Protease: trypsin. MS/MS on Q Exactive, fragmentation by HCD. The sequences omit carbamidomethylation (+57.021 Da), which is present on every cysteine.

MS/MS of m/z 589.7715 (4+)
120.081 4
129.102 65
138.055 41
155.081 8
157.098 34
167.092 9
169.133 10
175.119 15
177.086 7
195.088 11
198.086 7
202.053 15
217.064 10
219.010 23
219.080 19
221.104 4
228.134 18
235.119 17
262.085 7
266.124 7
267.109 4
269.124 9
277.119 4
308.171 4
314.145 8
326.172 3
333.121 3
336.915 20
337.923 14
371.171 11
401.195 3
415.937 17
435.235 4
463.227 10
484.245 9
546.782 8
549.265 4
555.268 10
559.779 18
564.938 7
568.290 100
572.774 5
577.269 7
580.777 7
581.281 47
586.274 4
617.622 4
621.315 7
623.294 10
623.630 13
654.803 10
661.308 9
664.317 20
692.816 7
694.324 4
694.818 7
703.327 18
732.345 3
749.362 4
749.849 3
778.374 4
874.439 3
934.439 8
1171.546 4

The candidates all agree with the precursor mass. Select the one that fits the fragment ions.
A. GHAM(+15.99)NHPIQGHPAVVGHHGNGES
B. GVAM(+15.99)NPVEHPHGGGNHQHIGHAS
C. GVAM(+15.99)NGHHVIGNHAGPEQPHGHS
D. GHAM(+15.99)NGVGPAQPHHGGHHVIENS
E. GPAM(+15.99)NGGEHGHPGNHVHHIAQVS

The answer is B, GVAM(+15.99)NPVEHPHGGGNHQHIGHAS.

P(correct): 0.99
Annotation: a2 (129.102), b2 (157.098), y2 (177.086), b3 (228.134), GHA internal (266.124), HIG internal (308.171), y3 (314.145), PVE internal (326.172), AM(+15.99)N internal (333.121), y4 (371.171), PVEH internal (463.227), y5 (484.245), y12-18^2 (577.269), b6 (586.274), y6 (621.315), y18^3 (623.294), y18^3+i (623.630), y13^2 (654.803), y19^3 (661.308), y14-18^2 (694.324), y14-17^2 (694.818), y14^2 (703.327), y7-17 (732.345), y7 (749.362), y18^2 (934.439), y12 (1171.546)